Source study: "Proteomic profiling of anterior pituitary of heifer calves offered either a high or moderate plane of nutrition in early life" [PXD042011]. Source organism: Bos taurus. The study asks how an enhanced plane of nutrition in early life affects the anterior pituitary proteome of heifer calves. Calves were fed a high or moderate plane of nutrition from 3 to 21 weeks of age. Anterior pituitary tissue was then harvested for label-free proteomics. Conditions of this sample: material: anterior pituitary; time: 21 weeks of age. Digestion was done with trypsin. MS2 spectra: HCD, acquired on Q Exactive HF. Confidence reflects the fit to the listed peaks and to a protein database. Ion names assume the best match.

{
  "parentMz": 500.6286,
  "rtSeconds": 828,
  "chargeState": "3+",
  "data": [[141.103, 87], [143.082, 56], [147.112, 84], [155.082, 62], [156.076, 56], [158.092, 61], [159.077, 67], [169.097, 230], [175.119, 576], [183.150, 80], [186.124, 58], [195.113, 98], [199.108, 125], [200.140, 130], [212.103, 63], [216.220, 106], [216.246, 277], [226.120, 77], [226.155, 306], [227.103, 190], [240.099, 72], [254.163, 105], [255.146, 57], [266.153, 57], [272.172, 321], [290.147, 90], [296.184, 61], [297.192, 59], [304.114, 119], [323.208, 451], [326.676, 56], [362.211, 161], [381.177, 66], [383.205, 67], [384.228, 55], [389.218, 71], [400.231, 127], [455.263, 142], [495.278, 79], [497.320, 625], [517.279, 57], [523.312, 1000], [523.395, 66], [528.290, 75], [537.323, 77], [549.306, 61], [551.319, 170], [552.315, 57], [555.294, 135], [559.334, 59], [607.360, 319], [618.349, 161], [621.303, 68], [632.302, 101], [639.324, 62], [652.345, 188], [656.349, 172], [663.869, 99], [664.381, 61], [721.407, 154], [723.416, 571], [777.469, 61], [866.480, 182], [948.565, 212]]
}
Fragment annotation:
y1 175.12
y2 272.17
y4 497.32
y6 723.42
y6++ 362.21
y8 948.57
y9++ 523.31
y11++ 607.36
b2 159.08
b4 384.23
b5 455.26
b6 552.32
b8 777.47
y1-NH3 158.09
y2-H2O 254.16
y2-NH3 255.15
PA-CO internal 141.10
PA internal 169.10
PP internal 195.11
PE-CO internal 199.11
AK internal 200.14
KP internal 226.16
PE internal 227.10
PAP internal 266.15
AKP internal 297.19
PPK internal 323.21
PPKPE internal 549.31
Candidate sequences:
* SAKPAPPKPEPKPR	0.99
Modified residues: none
Molecular formula: C68H114N20O18
Monoisotopic mass: 1498.8620 Da
Mass error: +1.3 ppm
Matched intensity: 63%
Backbone bonds with an ion: 9 of 13
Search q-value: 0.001
Protein: High mobility group nucleosome-binding domain-containing protein 3 (HMGN3, Q3ZBV4)
Residues whose order the peaks leave open: S1-A2, P7-K8, P9-E10, P11-K12